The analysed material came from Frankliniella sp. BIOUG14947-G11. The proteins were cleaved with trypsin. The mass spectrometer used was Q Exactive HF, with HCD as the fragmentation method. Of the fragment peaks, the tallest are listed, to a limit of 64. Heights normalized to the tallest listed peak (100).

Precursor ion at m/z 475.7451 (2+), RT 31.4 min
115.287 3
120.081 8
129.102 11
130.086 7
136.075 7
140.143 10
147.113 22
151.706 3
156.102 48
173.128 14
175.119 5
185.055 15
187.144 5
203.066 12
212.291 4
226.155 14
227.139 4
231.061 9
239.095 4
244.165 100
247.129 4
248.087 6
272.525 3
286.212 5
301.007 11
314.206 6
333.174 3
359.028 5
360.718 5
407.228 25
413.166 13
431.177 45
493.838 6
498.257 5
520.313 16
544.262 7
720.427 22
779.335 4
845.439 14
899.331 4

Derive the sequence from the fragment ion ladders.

The precursor ion (m/z 475.7451, charge 2+) has a neutral mass of 949.476 Da.

y ions in order from the C-terminus, measured from water plus a proton (19.018):
y1 147.113: +128.095 = K
y2 244.165: +97.052 = P
y3 407.228: +163.063 = Y
y4 520.313: +113.085 = L/I
y 720.427: +200.114 = a gap (could be L/I + S, or T + V, in either order)
Step from the last y ion to MH+: 230.06 = tentatively D + D

Starting from a proton (1.007), the b series reads from the N-terminus:
b2 231.061: +230.054 = tentatively D + D
b 431.177: +200.116 = a gap (could be L/I + S, or T + V, in either order)
b 544.262: +113.085 = L/I
Taking water and the last b ion from MH+ leaves 388.21 = residues left unassigned

Combined: (230.054 Da)(200.116 Da)LYPK. These steps give only the mass of each gap. Any L could be I.

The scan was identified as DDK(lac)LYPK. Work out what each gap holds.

230.054 = DD (calculated 230.054)
200.116 = K(lac) (calculated 200.116)
The whole peptide comes to 949.476 Da, against 949.476 measured.

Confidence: 90%
Peak assignments: 147.113 is y1 | 244.165 is y2 | 407.228 is y3 | 520.313 is y4 | 720.427 is y5 | 360.718 is y5 2+ | 231.061 is b2 | 431.177 is b3 | 544.262 is b4 | 129.102 is y1-H2O | 130.086 is y1-NH3 | 226.155 is y2-H2O | 227.139 is y2-NH3 | 413.166 is b3-H2O | 203.066 is a2 | 286.212 is int. K(lac)L-CO | 314.206 is int. K(lac)L | 136.075 is immonium Y